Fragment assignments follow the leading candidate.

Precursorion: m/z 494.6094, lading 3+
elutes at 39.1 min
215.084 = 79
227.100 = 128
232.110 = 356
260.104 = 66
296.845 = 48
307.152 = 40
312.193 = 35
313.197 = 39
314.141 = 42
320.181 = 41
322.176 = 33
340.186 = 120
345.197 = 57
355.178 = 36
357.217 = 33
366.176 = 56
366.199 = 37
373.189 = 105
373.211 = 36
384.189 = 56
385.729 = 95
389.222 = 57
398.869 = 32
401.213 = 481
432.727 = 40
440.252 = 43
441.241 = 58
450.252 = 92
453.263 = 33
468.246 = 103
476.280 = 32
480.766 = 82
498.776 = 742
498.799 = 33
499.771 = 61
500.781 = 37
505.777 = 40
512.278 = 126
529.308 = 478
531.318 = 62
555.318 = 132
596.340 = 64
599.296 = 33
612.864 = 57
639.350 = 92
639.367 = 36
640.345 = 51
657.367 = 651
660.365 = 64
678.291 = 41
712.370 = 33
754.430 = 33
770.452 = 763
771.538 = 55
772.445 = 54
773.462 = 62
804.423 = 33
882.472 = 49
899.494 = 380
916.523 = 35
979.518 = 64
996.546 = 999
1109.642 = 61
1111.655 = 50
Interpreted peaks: 996.546 = y8 | 498.776 = y8++ | 899.494 = b9 | 555.318 = y9++ | 468.246 = b5-H2O | 450.252 = b9++ | 979.518 = y8-NH3 | 1109.642 = y9 | 441.241 = b9-H2O++ | 640.345 = y5 | 882.472 = b9-NH3 | 440.252 = y7-H2O++ | 357.217 = b7++
ID: SDVAIVKEGWLHK
Confidence: 70%
Other possibilities: another sequence or form - 30%
Observed mass: 1480.806 Da

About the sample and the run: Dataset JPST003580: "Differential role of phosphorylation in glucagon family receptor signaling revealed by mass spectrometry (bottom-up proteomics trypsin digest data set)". Sample source (organism): Homo sapiens. Experimental condition: strain: FreeStyle 293-F; material: cells; treatment: vehicle (DMSO); time: 10 min. Proteolysis: trypsin.